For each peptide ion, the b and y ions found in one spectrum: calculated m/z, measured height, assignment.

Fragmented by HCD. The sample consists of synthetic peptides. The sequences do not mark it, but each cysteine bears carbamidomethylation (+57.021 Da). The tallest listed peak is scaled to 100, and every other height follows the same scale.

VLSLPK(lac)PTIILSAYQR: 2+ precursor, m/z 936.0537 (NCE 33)
175.1190 5 y1
213.1598 16 b2
300.1918 23 b3
303.1775 1 y2
413.2758 1 b4
466.2408 1 y3
510.3286 2 b5
537.2780 2 y4
581.3350 2 y10²⁺
624.3100 5 y5
681.3930 3 y11²⁺
729.9194 13 y12²⁺
737.3940 5 y6
786.4614 3 y13²⁺
850.4781 9 y7
963.5622 3 y8
1064.6099 3 y9
1161.6626 100 y10
1361.7787 7 y11
1458.8315 82 y12
1571.9155 1 y13
1658.9476 4 y14

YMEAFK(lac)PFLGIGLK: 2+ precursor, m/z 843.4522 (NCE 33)
147.1128 14 y1
260.1969 7 y2
295.1111 21 b2
317.2183 13 y3
424.1537 16 b3
430.3024 5 y4
470.2177 8 b7²⁺
487.3239 24 y5
495.1908 7 b4
600.4079 9 y6
747.4763 5 y7
844.5291 100 y8
1044.6451 20 y9
1191.7136 17 y10
1262.7507 9 y11
1391.7933 7 y12

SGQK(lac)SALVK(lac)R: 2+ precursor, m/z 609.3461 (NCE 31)
145.0608 23 b2
175.1190 34 y1
273.1194 17 b3
316.1559 1 b6²⁺
375.2350 22 y2
473.2354 20 b4
473.2900 9 y7²⁺
474.3035 28 y3
537.3193 5 y8²⁺
560.2675 8 b5
587.3875 24 y4
658.4246 37 y5
744.3887 6 b7
745.4567 100 y6
843.4570 2 b8
945.5728 47 y7
1073.6313 1 y8

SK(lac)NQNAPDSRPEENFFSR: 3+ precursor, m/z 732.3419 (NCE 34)
175.1190 14 y1
262.1510 2 y2
288.1554 34 b2
402.1983 9 b3
530.2569 4 b4
556.2878 2 y4
634.8046 100 y10²⁺
644.2998 3 b5
670.3307 6 y5
692.3180 6 y11²⁺
715.3369 3 b6
740.8444 51 y12²⁺
776.3630 36 y13²⁺
799.3734 5 y6
833.3844 47 y14²⁺
897.4137 26 y15²⁺
954.4352 99 y16²⁺
1025.4686 21 y8
1268.6018 2 y10

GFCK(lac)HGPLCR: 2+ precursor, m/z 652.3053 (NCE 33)
175.1190 100 y1
205.0972 10 b2
602.3079 65 y5
759.3243 22 b6

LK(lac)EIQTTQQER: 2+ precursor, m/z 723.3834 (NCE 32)
175.1190 16 y1
304.1616 5 y2
314.2074 76 b2
331.1668 1 y5²⁺
432.2201 7 y3
443.2500 67 b3
502.2620 1 y8²⁺
556.3341 10 b4
560.2787 10 y4
661.3264 23 y5
666.8413 1 y10²⁺
684.3926 3 b5
762.3741 44 y6
886.4880 1 b7
890.4326 67 y7
1003.5167 52 y8
1132.5593 100 y9
1332.6754 2 y10

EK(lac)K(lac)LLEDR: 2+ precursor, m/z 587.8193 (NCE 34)
175.1190 36 y1
290.1459 35 y2
330.1660 11 b2
419.1885 43 y3
423.2400 4 y6²⁺
523.2980 3 y7²⁺
530.2820 10 b3
532.2725 79 y4
643.3661 1 b4
645.3566 100 y5
756.4502 1 b5
845.4727 96 y6
1045.5887 2 y7

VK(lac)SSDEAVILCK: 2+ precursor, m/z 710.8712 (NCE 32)
147.1128 100 y1
300.1918 47 b2
307.1435 2 y2
387.2238 21 b3
416.7335 2 y7²⁺
533.3116 1 y4
561.2790 2 y10²⁺
718.3254 1 b6
789.3625 8 b7
888.4309 13 b8
947.4866 11 y8
1001.5150 7 b9
1034.5187 6 y9
1121.5507 2 y10

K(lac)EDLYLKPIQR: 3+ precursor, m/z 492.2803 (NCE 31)
175.1190 11 y1
208.6344 1 y3²⁺
257.1608 29 y4²⁺
303.1775 8 y2
321.2083 8 y5²⁺
330.1660 10 b2
361.1738 1 b5²⁺
377.7503 3 y6²⁺
416.2616 6 y3
445.1929 17 b3
459.2820 7 y7²⁺
481.7633 1 b7²⁺
513.3143 100 y4
515.8240 8 y8²⁺
530.2897 6 b8²⁺
558.2770 14 b4
573.3375 16 y9²⁺
586.8317 1 b9²⁺
637.8588 16 y10²⁺
641.4093 18 y5
721.3403 8 b5
754.4934 10 y6
834.4244 3 b6
917.5567 3 y7
962.5193 1 b7
1030.6407 1 y8
1145.6677 1 y9
1172.6561 1 b9

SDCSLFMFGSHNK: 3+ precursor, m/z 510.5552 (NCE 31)
131.0815 15 y2²⁺
147.1128 100 y1
199.6110 2 y3²⁺
203.0663 35 b2
261.1557 30 y2
271.6377 3 y5²⁺
345.1719 5 y6²⁺
363.0969 5 b3
398.2146 15 y3
410.6922 2 y7²⁺
450.1289 2 b4
484.2263 6 y8²⁺
540.7684 3 y9²⁺
542.2681 34 y5
563.2130 4 b5
584.2844 14 y10²⁺
635.2550 1 b11²⁺
664.2997 87 y11²⁺
689.3365 45 y6
692.2764 9 b12²⁺
710.2814 2 b6
820.3770 25 y7
967.4454 11 y8
1080.5295 4 y9
1167.5615 2 y10